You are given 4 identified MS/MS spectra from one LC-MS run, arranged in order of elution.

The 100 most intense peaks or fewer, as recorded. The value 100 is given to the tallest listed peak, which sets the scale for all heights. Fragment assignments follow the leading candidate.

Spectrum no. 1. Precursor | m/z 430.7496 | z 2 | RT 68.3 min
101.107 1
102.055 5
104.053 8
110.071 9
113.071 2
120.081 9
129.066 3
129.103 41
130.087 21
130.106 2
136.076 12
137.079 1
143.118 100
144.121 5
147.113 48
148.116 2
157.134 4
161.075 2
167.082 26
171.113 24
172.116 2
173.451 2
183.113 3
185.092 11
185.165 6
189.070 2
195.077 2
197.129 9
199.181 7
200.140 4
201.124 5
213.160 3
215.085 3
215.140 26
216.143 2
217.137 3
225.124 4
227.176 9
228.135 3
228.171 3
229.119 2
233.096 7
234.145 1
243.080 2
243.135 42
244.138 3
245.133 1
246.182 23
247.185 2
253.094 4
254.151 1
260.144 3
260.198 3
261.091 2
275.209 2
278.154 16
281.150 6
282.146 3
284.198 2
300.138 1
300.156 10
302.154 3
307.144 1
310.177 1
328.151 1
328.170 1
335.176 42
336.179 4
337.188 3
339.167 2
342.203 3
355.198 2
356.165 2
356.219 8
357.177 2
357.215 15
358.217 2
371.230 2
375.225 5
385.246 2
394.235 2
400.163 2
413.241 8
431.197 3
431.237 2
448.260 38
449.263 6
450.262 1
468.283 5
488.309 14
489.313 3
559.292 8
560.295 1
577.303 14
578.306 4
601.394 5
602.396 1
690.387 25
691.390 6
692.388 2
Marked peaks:
147.113 y(1)
278.154 y(2)
335.176 y(3)
448.260 y(4)
577.303 y(5)
690.387 y(6)
171.113 b(2)
284.198 b(3)
413.241 b(4)
129.103 y(1)-H2O
130.087 y(1)-NH3
260.144 y(2)-H2O
559.292 y(5)-H2O
337.188 y(6)-NH3 2+
143.118 a(2)
385.246 a(4)
161.075 int(GM-CO)
185.165 int(VL-CO)
189.070 int(GM)
213.160 int(VL)
215.140 int(LE-CO)
225.124 int(LE-H2O)
243.135 int(LE)
282.146 int(EIG-H2O)
300.156 int(EIG)
302.154 int(IGM)
342.203 int(VLE)
356.219 int(LEI)
431.197 int(EIGM)
101.107 imm(K)
102.055 imm(E)
104.053 imm(M)
130.106 y(1)-H2O iso1
144.121 a(2) iso1
148.116 y(1) iso1
172.116 b(2) iso1
216.143 int(LE-CO) iso1
244.138 int(LE) iso1
336.179 y(3) iso1
449.263 y(4) iso1
450.262 y(4) iso2
560.295 y(5)-H2O iso1
578.306 y(5) iso1
691.390 y(6) iso1
692.388 y(6) iso2
Top hit: AVLEIGMK (prob. 90%)

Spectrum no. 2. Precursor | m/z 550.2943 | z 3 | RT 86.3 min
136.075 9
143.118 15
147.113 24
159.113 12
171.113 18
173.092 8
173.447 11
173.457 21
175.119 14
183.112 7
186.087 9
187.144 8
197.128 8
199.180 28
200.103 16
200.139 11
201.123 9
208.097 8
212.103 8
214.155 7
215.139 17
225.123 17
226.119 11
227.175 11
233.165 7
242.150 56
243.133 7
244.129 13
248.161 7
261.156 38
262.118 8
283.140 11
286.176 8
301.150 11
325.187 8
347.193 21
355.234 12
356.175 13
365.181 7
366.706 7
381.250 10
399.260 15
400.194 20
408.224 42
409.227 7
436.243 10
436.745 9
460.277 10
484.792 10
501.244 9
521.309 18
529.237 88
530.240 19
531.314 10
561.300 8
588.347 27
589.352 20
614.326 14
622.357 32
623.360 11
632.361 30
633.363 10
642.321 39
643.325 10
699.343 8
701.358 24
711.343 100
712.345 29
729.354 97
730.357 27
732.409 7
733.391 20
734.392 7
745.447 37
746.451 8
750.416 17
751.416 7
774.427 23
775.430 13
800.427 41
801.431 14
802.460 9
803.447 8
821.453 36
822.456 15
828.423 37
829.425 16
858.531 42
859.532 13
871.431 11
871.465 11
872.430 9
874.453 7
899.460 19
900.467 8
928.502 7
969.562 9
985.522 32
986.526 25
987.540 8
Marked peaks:
147.113 y(1)
261.156 y(2)
408.224 y(3)
521.309 y(4)
622.357 y(5)
750.416 y(6)
821.453 y(7)
400.194 b(3)
529.237 b(4)
642.321 b(5)
729.354 b(6)
365.181 b(6) 2+
828.423 b(7)
899.460 b(8)
244.129 y(2)-NH3
732.409 y(6)-H2O
733.391 y(6)-NH3
366.706 y(6)-H2O 2+
803.447 y(7)-H2O
711.343 b(6)-H2O
356.175 b(6)-H2O 2+
501.244 a(4)
614.326 a(5)
701.358 a(6)
800.427 a(7)
871.465 a(8)
143.118 int(VA-CO)
171.113 int(VA)
183.112 int(LS-H2O)
187.144 int(TL-CO)
197.128 int(TL-H2O)
200.103 int(AQ)
201.123 int(LS)
215.139 int(TL)
225.123 int(EL-H2O)
243.133 int(EL)
262.118 int(FN)
283.140 int(AQT-H2O)
301.150 int(AQT)
409.227 y(3) iso1
530.240 b(4) iso1
623.360 y(5) iso1
643.325 b(5) iso1
712.345 b(6)-H2O iso1
730.357 b(6) iso1
734.392 y(6)-NH3 iso1
751.416 y(6) iso1
801.431 a(7) iso1
822.456 y(7) iso1
829.425 b(7) iso1
900.467 b(8) iso1
Top hit: RNEELSVAQTLFNK (prob. 99%)

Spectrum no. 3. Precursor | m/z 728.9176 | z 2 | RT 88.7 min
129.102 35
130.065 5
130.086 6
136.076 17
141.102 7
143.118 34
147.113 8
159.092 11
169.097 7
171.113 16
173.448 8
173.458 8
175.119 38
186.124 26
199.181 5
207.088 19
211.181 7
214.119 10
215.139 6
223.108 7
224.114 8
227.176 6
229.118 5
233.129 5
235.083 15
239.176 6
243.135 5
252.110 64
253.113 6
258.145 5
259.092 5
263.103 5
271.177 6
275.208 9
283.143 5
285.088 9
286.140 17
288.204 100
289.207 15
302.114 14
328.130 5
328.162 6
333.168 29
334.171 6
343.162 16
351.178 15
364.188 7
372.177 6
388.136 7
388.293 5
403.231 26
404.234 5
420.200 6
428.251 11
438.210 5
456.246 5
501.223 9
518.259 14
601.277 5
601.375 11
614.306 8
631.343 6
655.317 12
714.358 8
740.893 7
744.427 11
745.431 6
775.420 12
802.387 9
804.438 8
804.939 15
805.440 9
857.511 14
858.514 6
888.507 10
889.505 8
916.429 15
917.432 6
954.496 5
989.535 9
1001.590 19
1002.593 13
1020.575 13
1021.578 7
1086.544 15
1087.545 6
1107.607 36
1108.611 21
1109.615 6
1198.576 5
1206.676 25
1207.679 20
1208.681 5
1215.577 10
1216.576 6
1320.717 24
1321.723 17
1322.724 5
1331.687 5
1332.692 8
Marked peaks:
147.113 y(1)
275.208 y(2)
388.293 y(3)
775.420 y(6)
888.507 y(7)
1001.590 y(8)
171.113 b(2)
286.140 b(3)
343.162 b(4)
456.246 b(5)
129.102 y(1)-H2O
130.086 y(1)-NH3
143.118 a(2)
258.145 a(3)
428.251 a(5)
889.505 y(7) iso1
1002.593 y(8) iso1
Top hit: GIDGILIEEEIKK (prob. 90%)
Likely also present: HNVSYILIDDIR, 2+, precursor 729.39. Ions: y(1) 175.119, b(2) 252.110, y(2) 288.204, b(3) 351.178, y(3) 403.231, b(4) 438.210, y(4) 518.259, b(5) 601.277, y(5) 631.343, b(6) 714.358, y(6) 744.427, y(7) 857.511, y(8) 1020.575, y(9) 1107.607, y(10) 1206.676, y(11) 1320.717

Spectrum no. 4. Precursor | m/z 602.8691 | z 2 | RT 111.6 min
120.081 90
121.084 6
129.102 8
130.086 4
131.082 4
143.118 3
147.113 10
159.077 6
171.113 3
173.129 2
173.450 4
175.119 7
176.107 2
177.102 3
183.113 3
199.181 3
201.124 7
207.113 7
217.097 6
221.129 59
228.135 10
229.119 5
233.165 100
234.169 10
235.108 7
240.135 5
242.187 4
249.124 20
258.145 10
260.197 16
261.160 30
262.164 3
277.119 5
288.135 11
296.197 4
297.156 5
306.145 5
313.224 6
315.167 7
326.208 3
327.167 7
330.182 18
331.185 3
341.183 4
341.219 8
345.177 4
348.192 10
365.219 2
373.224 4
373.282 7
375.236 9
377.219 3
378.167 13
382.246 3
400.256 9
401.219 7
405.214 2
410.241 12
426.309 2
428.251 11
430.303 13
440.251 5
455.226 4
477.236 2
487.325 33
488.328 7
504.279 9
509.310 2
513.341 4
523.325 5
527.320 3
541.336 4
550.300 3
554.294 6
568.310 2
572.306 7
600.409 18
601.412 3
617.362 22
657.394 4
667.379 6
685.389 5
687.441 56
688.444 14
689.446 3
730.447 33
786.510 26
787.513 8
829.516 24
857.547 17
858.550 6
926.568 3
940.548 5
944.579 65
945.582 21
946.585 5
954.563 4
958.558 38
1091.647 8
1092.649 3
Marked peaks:
147.113 y(1)
260.197 y(2)
373.282 y(3)
430.303 y(4)
487.325 y(5)
600.409 y(6)
687.441 y(7)
786.510 y(8)
857.547 y(9)
944.579 y(10)
1091.647 y(11)
261.160 b(2)
348.192 b(3)
129.102 y(1)-H2O
130.086 y(1)-NH3
242.187 y(2)-H2O
926.568 y(10)-H2O
330.182 b(3)-H2O
401.219 b(4)-H2O
233.165 a(2)
131.082 int(SA-CO)
143.118 int(AV-CO)
159.077 int(SA)
171.113 int(AV)
173.129 int(SL-CO)
183.113 int(SL-H2O)
201.124 int(SL)
207.113 int(FS-CO)
217.097 int(FS-H2O)
228.135 int(LGG)
235.108 int(FS)
240.135 int(SAV-H2O)
258.145 int(SAV)
288.135 int(FSA-H2O)
306.145 int(FSA)
315.167 int(SLGG)
341.219 int(LGGL)
345.177 int(SAVS)
405.214 int(FSAV)
120.081 imm(F)
121.084 imm(F) iso1
234.169 a(2) iso1
262.164 b(2) iso1
331.185 b(3)-H2O iso1
488.328 y(5) iso1
601.412 y(6) iso1
688.444 y(7) iso1
689.446 y(7) iso2
787.513 y(8) iso1
858.550 y(9) iso1
945.582 y(10) iso1
946.585 y(10) iso2
1092.649 y(11) iso1
Top hit: LFSAVSLGGLLK (prob. 99%)

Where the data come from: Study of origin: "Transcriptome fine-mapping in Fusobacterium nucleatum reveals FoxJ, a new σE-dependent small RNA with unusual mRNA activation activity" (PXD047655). The specimen is from Fusobacterium nucleatum subsp. nucleatum ATCC 23726. The sample: strain: ATCC 23726; material: cells; genome: NZ_CP028109.1. Digestion: trypsin. MS instrument: Orbitrap Fusion | fragmentation: HCD.